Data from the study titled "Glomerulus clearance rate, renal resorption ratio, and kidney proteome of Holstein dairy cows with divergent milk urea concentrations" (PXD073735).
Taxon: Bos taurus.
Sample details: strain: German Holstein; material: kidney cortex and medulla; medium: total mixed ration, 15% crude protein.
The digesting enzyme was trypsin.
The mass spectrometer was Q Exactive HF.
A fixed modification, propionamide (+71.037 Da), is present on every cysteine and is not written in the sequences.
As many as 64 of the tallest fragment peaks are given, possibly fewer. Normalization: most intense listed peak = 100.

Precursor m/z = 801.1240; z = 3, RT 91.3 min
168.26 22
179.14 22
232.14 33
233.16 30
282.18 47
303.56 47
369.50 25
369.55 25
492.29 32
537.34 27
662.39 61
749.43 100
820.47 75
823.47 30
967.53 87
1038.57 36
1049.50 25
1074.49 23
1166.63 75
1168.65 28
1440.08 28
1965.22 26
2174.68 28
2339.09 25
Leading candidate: ISVPAALALGSAALGAAFASGLFLGR
How sure: probable, 90%
Theoretical neutral mass: 2400.3529 Da
Precursor error: -1.1 ppm
Share of listed intensity explained: 60%
Backbone bonds with an ion: 8 of 25
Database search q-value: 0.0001
Order taken from the database: I1-L14, G15-A16, G21-L22, F23-L24, G25-R26
Peak identities: 232.14 (y2), 492.29 (y4), 662.39 (y6), 749.43 (y7), 820.47 (y8), 967.53 (y9), 1038.57 (y10), 1166.63 (y12), 282.18 (b3-H2O), 537.34 (int PAALAL)